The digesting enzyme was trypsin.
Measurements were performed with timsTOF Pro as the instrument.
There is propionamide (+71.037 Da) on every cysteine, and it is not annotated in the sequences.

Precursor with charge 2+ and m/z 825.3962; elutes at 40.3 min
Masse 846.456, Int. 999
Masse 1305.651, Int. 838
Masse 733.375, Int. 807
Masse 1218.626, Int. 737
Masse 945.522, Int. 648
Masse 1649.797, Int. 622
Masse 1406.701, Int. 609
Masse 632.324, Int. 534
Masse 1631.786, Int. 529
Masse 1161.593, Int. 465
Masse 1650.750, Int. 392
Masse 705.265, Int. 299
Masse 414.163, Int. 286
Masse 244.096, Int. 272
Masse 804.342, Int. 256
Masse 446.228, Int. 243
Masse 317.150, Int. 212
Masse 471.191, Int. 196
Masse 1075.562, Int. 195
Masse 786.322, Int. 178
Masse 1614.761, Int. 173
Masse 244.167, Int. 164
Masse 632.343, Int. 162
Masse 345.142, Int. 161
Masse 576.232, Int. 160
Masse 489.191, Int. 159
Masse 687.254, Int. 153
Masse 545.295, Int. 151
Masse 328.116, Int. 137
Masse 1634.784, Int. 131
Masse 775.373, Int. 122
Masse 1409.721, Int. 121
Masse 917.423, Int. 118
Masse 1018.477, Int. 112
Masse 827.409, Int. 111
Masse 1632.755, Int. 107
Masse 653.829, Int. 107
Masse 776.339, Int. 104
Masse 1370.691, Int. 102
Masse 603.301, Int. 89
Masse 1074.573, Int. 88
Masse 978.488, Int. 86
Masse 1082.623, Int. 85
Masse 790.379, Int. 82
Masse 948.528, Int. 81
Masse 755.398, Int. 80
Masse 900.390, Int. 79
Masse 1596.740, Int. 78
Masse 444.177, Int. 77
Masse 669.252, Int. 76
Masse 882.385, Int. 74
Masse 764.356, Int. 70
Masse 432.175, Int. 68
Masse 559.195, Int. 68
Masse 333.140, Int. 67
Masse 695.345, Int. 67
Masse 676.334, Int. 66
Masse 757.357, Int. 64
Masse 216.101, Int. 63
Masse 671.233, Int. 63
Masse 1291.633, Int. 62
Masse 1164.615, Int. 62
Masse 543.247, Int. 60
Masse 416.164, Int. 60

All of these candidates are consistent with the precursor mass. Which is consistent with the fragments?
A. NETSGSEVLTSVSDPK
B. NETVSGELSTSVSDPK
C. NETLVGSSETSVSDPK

NETSGSEVLTSVSDPK, candidate A. Matched ions (b and y): 21 for A, 11 for B and 11 for C.

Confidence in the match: 99%
Explained peaks: 846.456: y8, 1305.651: y13, 733.375: y7, 1218.626: y12, 945.522: y9, 1649.797: precursor, 1406.701: y14, 632.324: y6, 1161.593: y11, 705.265: b7, 414.163: b4-H2O, 244.096: b2, 804.342: b8, 446.228: y4, 317.150: a3, 471.191: b5-H2O, 786.322: b8-H2O, 244.167: y2, 345.142: b3, 576.232: b6, 489.191: b5, 687.254: b7-H2O, 545.295: y5, 328.116: b3-NH3, 917.423: b9, 1018.477: b10, 776.339: a8, 1074.573: y10, 900.390: b9-NH3, 432.175: b4, 559.195: b6-NH3, 333.140: internal TSGS, 695.345: y14-NH3²⁺, 216.101: a2